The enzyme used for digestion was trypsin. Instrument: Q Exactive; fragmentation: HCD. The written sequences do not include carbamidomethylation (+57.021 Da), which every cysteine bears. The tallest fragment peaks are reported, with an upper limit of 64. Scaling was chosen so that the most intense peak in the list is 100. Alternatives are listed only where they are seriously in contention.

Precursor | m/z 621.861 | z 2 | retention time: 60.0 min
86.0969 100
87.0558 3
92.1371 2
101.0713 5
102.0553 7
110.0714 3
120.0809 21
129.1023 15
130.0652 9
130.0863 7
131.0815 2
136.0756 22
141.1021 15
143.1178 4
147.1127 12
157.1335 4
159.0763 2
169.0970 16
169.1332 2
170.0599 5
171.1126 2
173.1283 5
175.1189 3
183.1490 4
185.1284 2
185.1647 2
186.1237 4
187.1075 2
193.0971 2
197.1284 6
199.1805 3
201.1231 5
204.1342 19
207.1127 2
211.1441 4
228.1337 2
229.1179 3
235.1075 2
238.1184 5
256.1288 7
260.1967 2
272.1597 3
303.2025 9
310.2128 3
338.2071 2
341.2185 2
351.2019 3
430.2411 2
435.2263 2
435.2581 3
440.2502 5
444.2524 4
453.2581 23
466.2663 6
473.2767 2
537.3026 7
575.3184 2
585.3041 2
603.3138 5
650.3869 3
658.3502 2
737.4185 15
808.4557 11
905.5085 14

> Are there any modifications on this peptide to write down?
Yes, as follows: cyclisation to pyroglutamate on the N-terminus.

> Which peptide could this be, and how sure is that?
[Gln->pyro-Glu]-QILPASLAYVGK - 99%

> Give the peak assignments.
86.0969 = L/I immonium, 101.0713 = Q immonium, 129.1023 = y1-H2O, 130.0863 = y1-NH3, 131.0815 = int(AS-CO), 136.0756 = Y immonium, 141.1021 = int(PA-CO), 147.1127 = y1, 157.1335 = int(LA-CO), 159.0763 = int(AS), 169.0970 = int(PA), 173.1283 = int(SL-CO), 183.1490 = int(LP-CO), 185.1284 = int(LA), 186.1237 = y2-H2O, 187.1075 = y2-NH3, 197.1284 = a2, 201.1231 = int(SL), 204.1342 = y2, 207.1127 = b2-H2O, 211.1441 = int(LP), 235.1075 = int(AY), 238.1184 = int(PAS-H2O), 256.1288 = int(PAS), 272.1597 = int(ASL), 303.2025 = y3, 310.2128 = a3, 338.2071 = b3, 435.2263 = int(SLAY), 435.2581 = b4, 440.2502 = int(PASLA), 444.2524 = y9-H2O 2+, 453.2581 = y9 2+, 466.2663 = y4, 537.3026 = y5, 575.3184 = b6-H2O, 603.3138 = int(PASLAY), 650.3869 = y6, 737.4185 = y7, 808.4557 = y8, 905.5085 = y9